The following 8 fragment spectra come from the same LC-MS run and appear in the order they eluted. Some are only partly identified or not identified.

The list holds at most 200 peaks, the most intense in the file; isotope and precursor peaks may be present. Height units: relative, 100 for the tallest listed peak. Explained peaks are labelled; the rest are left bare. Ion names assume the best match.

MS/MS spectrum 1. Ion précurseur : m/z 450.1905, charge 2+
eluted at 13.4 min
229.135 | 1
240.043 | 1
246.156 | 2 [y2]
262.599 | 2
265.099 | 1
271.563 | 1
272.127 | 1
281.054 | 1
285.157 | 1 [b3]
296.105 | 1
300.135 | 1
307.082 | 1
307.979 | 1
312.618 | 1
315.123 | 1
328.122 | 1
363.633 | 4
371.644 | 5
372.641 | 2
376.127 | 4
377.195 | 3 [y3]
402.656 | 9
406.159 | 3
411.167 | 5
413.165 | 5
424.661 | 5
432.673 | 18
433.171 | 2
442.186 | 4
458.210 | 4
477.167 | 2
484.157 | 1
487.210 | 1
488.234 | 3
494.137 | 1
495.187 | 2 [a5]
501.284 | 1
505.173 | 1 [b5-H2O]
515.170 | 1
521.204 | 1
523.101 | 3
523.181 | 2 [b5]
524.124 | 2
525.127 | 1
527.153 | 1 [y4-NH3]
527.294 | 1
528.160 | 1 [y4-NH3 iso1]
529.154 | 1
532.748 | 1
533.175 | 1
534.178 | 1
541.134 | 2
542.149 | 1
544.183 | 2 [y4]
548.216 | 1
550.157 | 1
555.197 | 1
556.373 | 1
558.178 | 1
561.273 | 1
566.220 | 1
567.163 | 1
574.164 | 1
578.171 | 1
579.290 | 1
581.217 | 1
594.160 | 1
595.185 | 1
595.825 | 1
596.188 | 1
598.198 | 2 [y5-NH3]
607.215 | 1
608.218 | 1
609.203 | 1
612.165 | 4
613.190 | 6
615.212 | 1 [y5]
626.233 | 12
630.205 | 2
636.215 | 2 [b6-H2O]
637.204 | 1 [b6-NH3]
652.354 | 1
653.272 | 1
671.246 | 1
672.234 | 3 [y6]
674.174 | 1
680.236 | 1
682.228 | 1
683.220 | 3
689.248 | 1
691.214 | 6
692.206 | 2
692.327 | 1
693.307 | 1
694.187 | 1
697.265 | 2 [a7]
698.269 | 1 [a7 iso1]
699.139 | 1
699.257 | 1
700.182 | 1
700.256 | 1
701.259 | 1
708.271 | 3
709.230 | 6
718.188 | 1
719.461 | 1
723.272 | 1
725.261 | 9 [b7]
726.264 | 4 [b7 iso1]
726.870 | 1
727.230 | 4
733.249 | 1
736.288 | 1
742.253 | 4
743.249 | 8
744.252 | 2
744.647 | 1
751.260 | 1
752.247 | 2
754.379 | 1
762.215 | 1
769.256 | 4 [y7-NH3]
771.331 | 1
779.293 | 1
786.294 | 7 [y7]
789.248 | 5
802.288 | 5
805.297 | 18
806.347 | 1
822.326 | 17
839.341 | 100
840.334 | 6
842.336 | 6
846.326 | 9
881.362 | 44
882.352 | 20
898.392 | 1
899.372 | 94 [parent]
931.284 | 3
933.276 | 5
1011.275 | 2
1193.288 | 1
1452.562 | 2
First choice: LNGAEMAR with a calcium ion in place of two protons (+37.947 Da); the site is not settled [40%]

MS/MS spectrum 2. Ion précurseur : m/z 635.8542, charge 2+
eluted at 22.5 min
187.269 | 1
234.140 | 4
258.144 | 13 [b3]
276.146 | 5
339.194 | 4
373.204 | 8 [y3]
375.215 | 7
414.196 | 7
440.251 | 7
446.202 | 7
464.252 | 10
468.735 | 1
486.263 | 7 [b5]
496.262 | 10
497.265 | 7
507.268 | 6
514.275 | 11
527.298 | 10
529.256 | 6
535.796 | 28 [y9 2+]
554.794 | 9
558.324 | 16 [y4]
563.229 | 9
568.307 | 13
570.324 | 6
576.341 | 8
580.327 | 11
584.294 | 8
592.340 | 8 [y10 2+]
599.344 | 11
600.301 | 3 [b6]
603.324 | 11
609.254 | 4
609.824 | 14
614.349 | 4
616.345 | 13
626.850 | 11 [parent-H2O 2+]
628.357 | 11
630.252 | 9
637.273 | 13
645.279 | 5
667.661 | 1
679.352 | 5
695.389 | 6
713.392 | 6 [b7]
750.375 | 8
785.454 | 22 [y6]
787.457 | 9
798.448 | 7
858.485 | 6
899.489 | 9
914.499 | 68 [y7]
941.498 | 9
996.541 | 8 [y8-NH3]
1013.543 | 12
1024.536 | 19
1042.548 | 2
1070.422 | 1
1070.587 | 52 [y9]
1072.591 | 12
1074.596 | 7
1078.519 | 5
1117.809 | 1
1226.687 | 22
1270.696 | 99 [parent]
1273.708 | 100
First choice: SIGVENLK[Carbamidomethyl]PEK [75%]

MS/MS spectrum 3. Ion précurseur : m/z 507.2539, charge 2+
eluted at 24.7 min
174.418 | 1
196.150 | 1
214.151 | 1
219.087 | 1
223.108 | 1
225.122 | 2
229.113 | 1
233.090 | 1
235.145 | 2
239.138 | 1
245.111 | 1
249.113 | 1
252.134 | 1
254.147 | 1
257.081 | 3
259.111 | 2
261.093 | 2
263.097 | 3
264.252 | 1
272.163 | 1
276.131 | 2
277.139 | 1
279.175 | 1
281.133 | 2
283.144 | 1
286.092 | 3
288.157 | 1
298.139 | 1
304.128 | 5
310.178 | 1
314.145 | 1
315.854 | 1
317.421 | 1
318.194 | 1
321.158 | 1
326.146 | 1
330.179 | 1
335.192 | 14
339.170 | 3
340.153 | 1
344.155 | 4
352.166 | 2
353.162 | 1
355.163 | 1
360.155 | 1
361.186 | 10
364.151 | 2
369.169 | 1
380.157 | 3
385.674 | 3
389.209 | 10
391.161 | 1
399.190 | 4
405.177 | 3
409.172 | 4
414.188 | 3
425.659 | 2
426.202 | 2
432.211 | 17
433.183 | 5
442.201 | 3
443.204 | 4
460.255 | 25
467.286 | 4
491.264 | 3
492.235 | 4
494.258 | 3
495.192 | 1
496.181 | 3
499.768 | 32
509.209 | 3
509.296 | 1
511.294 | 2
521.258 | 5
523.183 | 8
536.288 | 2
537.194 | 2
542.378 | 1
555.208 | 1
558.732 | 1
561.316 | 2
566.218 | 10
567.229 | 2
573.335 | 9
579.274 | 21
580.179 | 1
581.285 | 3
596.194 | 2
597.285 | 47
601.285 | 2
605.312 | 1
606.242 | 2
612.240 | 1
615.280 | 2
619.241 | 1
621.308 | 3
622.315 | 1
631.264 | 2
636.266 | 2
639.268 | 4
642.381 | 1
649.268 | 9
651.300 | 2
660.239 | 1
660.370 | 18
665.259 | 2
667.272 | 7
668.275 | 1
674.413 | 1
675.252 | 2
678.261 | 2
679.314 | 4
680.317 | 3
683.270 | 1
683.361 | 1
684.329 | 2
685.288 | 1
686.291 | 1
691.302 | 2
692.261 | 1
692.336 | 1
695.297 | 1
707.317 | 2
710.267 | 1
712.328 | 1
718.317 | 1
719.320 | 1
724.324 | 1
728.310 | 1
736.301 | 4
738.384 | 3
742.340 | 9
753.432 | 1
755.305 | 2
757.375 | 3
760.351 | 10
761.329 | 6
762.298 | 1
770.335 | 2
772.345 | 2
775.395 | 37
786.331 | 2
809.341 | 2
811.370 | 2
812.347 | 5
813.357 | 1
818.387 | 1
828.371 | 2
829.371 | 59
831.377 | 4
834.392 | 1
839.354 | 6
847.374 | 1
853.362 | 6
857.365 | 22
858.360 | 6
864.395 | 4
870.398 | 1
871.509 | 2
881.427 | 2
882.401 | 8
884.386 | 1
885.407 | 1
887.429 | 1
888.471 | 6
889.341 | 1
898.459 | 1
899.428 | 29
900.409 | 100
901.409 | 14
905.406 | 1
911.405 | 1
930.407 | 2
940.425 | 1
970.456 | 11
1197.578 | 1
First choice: no reliable match

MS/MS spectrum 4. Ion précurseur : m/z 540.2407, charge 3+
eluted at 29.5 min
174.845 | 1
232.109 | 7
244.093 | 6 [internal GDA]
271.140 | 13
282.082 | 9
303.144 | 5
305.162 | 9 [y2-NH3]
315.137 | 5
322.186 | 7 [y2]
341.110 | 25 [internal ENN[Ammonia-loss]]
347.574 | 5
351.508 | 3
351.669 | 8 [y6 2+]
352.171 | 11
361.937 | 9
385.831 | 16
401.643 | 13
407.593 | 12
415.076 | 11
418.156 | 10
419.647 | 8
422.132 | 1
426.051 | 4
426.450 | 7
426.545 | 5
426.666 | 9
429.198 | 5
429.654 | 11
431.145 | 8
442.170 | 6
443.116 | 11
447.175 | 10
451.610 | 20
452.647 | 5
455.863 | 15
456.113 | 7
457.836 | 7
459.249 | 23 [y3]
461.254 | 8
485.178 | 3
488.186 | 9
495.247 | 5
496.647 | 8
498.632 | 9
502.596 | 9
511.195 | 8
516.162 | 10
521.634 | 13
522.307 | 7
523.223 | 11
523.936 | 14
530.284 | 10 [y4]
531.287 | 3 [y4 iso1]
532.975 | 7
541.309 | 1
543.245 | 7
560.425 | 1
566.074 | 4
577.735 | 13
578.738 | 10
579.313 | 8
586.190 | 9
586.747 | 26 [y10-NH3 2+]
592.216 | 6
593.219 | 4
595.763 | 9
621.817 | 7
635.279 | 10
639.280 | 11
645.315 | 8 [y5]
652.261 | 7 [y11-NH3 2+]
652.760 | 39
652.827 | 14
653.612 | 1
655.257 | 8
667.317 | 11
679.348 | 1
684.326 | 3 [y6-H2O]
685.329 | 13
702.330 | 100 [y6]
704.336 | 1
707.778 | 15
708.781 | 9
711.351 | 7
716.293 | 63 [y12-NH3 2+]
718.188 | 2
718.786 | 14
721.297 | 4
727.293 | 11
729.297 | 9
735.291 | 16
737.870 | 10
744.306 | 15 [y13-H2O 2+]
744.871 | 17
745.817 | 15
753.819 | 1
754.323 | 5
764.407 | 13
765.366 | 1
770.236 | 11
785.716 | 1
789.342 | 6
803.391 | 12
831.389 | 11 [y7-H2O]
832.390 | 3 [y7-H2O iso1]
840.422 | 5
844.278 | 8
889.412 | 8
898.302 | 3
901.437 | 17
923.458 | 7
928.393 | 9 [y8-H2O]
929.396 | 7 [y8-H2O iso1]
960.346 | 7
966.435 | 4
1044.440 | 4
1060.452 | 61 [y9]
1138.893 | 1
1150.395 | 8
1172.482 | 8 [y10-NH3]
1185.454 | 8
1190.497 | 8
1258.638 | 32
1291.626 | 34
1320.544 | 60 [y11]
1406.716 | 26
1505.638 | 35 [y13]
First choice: IGQMENN[Ammonia-loss]FGDAHFR [35%] / IGQMEN[Ammonia-loss]NFGDAHFR [35%]
These differ only in where the modification sits.

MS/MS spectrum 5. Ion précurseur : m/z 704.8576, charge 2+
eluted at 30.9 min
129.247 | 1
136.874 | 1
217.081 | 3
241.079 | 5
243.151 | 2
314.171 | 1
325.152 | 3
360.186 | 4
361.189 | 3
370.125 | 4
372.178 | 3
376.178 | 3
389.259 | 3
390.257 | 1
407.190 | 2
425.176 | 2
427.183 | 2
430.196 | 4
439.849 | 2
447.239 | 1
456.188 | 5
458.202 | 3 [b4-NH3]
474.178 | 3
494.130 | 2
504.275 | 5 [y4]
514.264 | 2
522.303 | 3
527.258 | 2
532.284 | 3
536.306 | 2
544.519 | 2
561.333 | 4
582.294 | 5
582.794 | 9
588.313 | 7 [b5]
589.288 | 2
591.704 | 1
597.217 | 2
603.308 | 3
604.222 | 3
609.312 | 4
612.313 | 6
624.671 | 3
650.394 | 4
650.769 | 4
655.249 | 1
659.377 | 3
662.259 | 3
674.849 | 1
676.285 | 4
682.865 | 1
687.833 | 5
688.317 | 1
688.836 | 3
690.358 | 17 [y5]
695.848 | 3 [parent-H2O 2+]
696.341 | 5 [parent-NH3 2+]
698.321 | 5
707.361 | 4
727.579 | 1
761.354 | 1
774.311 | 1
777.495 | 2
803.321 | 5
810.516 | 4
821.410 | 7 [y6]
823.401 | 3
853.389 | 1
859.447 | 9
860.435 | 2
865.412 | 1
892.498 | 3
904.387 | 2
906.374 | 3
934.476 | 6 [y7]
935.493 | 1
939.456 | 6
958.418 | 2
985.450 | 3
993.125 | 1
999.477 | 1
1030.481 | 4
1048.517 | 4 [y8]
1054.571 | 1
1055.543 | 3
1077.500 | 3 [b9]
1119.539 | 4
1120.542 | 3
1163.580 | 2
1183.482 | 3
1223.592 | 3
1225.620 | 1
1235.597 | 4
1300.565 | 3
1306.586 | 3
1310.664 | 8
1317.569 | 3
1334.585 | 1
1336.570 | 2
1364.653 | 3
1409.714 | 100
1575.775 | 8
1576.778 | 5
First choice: FVNNLMWDGK[Carbamidomethyl]K [65%] / FVNNLMWDGKK[Carbamidomethyl] [5%]
These differ only in where the modification sits.

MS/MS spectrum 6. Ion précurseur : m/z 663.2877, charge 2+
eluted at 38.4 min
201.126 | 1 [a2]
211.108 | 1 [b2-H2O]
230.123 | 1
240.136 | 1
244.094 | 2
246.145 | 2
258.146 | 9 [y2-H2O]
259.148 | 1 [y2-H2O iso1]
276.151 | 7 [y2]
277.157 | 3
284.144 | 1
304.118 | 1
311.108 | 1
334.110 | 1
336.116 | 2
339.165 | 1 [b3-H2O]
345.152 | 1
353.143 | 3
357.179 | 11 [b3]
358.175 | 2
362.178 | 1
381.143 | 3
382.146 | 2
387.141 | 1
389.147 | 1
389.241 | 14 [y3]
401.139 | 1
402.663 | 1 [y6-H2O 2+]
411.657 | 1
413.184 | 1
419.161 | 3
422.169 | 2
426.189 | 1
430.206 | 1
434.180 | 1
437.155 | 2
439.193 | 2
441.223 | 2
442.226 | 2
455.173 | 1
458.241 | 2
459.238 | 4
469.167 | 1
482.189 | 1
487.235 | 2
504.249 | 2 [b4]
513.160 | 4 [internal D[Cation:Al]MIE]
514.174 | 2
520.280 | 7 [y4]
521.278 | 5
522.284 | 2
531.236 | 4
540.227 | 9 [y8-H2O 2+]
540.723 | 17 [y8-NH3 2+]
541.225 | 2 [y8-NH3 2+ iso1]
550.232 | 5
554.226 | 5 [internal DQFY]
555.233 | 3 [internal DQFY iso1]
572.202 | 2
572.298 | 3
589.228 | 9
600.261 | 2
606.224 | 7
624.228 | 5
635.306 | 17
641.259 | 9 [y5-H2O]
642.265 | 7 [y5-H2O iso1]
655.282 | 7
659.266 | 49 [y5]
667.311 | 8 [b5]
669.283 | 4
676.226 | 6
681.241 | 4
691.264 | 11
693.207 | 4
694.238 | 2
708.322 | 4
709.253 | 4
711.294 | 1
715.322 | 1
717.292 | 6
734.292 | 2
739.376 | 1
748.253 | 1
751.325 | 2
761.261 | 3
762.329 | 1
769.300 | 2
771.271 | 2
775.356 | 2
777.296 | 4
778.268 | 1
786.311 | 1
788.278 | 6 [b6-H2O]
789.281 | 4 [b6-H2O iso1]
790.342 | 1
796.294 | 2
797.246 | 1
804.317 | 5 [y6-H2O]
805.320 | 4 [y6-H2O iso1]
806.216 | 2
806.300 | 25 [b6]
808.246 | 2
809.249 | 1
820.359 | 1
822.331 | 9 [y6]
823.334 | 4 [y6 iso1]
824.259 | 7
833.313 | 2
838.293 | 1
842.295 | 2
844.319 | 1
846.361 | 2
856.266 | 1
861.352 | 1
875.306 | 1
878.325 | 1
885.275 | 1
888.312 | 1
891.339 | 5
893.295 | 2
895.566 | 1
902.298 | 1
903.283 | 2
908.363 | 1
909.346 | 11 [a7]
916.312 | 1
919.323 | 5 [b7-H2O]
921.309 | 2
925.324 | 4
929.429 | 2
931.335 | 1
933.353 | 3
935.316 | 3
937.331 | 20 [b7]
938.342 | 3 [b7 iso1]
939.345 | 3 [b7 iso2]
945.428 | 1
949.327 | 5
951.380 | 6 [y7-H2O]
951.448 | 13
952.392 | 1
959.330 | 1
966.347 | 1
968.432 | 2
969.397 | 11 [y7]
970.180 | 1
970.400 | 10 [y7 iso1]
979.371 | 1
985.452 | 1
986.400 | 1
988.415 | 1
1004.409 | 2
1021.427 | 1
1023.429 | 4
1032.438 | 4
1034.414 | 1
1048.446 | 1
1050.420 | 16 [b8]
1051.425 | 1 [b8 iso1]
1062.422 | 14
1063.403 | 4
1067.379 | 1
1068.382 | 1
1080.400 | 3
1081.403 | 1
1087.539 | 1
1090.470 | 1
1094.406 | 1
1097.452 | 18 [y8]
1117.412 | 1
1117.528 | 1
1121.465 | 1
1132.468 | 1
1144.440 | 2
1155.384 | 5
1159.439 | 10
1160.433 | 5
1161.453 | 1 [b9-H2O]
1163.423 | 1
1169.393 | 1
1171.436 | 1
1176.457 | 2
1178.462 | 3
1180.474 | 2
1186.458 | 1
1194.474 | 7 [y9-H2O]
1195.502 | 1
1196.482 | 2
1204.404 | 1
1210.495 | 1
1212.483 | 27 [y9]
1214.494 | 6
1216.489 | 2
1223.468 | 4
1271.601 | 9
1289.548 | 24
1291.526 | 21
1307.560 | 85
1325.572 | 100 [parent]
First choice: IDQFYDMIEK with an aluminium ion in place of three protons (+23.958 Da); the site is not settled [90%]

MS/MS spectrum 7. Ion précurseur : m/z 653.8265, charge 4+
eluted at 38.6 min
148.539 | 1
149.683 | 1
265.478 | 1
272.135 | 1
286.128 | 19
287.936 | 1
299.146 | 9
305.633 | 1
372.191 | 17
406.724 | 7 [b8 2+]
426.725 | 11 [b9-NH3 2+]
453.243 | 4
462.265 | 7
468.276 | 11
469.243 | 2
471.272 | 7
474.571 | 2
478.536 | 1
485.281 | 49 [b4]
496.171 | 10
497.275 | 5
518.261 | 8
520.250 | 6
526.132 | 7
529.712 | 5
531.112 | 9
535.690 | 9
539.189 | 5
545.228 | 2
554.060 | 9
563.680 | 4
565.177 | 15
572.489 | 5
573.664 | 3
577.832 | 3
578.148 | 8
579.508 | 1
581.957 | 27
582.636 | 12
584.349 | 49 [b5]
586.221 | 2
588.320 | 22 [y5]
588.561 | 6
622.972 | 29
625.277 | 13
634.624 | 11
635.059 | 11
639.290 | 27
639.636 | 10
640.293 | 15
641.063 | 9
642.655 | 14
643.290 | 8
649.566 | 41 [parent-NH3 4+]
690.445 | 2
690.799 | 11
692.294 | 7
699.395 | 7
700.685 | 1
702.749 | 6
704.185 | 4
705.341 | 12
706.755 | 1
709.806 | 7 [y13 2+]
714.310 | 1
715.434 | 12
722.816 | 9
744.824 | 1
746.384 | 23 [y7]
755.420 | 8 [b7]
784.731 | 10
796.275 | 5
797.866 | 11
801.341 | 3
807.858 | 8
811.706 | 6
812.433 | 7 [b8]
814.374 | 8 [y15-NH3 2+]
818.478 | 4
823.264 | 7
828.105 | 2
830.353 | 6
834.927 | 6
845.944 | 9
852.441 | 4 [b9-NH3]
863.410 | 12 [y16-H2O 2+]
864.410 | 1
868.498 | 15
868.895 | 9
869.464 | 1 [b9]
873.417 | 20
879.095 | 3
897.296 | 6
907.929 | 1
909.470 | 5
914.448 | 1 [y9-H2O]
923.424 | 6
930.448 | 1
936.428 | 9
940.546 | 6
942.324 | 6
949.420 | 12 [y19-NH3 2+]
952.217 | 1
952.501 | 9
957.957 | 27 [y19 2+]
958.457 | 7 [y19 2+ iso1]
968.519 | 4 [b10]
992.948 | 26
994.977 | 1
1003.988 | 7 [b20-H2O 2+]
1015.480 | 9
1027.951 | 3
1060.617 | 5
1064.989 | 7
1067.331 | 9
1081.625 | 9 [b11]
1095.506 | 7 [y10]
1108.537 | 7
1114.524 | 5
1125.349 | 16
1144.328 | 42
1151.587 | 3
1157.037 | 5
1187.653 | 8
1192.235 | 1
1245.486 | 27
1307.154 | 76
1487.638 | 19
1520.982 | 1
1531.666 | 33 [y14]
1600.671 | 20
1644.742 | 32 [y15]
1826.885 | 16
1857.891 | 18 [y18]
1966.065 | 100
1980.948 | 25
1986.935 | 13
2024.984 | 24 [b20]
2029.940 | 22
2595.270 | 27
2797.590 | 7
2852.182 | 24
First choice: RNTLVNGGGVILEGVYADGTPNTTR with a potassium ion in place of a proton (+37.956 Da) (unlocalised) [40%]

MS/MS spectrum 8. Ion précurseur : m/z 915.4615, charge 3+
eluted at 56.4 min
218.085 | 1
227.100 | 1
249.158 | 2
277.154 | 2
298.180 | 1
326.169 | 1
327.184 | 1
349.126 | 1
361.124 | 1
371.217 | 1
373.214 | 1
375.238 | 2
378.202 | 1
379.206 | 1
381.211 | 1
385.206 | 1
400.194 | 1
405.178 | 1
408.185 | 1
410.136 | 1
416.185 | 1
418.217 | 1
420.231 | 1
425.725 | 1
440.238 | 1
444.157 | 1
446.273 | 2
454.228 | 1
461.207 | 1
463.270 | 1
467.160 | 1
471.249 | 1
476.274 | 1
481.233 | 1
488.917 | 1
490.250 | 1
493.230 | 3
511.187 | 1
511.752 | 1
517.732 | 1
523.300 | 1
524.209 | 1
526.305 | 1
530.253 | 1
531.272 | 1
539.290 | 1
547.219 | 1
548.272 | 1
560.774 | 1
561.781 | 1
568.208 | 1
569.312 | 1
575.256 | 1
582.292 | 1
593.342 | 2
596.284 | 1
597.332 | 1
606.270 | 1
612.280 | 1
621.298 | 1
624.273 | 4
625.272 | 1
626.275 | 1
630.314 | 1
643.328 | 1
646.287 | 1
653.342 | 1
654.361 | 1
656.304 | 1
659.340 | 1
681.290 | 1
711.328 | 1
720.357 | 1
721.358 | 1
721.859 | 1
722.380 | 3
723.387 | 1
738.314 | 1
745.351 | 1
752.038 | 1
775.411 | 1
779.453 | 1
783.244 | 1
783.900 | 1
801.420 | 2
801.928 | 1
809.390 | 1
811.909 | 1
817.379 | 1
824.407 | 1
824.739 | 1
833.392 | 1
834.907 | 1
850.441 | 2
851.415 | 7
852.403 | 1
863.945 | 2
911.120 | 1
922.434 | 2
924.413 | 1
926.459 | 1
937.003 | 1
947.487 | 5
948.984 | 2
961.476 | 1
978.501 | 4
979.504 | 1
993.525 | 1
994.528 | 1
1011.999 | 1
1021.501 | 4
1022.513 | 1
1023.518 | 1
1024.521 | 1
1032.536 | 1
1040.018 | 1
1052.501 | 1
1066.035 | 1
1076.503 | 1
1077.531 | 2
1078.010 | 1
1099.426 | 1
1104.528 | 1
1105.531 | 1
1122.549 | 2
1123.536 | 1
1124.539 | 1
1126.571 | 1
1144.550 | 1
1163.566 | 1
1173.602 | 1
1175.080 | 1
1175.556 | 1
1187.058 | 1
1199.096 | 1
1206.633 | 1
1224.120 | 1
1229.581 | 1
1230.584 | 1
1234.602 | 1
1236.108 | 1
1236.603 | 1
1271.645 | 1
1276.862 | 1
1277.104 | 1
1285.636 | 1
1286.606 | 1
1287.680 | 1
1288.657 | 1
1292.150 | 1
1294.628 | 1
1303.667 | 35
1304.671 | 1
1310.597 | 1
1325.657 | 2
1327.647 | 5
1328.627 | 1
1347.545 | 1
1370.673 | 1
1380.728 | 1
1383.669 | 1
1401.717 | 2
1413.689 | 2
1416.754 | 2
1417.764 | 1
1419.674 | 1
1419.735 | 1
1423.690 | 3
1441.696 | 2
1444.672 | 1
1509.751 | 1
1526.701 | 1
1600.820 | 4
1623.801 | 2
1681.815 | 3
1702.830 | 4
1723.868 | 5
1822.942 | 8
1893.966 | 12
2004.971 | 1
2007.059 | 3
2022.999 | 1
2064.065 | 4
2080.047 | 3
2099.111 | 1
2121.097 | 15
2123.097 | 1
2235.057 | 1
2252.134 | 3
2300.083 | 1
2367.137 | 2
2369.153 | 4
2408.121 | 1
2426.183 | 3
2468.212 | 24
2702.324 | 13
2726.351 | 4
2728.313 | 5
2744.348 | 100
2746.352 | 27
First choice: no confident match

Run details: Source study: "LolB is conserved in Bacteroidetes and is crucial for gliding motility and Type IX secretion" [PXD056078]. Sample source (organism): Flavobacterium johnsoniae. Enzyme: trypsin. The experiment used timsTOF Pro as its mass spectrometer.